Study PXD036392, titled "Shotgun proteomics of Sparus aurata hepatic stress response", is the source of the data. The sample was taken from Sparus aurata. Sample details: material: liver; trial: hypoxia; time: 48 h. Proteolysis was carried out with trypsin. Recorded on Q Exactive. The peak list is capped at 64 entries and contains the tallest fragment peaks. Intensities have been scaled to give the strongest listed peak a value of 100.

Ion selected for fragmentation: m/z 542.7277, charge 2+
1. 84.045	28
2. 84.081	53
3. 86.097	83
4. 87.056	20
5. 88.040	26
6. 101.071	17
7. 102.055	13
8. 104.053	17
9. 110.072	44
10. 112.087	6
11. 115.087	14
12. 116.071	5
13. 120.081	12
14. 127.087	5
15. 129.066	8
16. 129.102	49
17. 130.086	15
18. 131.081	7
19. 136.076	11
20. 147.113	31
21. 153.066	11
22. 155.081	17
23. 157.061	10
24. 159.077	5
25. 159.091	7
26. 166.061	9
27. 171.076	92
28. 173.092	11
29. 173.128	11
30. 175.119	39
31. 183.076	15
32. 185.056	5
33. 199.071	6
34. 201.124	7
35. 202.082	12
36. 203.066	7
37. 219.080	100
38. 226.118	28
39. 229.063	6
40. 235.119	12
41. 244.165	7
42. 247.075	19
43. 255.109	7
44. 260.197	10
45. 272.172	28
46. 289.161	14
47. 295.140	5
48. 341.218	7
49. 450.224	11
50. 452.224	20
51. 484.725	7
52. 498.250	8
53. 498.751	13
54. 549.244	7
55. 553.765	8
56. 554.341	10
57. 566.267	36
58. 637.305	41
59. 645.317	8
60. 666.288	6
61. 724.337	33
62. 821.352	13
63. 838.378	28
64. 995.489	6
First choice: DMNSANYNR
Probability correct: 99%
PTMs: none
Molecular formula: C42H65N15O17S
Explained intensity: 36%
Backbone bonds with an ion: 7 of 8
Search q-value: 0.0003
From protein: Microsomal triglyceride transfer protein (MTTP, A0A671WSL7)
Species: Sparus aurata
Measured neutral mass: 1083.441 Da
Stretches of unproven order: D1-M2
Fragment assignments: 87.056 (imm N), 88.040 (a1), 104.053 (imm M), 112.087 (imm R-NH3), 136.076 (imm Y), 175.119 (y1), 219.080 (a2), 229.063 (b2-H2O), 247.075 (b2), 289.161 (y2), 452.224 (y3), 549.244 (y4-NH3), 566.267 (y4), 637.305 (y5), 724.337 (y6), 821.352 (y7-NH3), 838.378 (y7)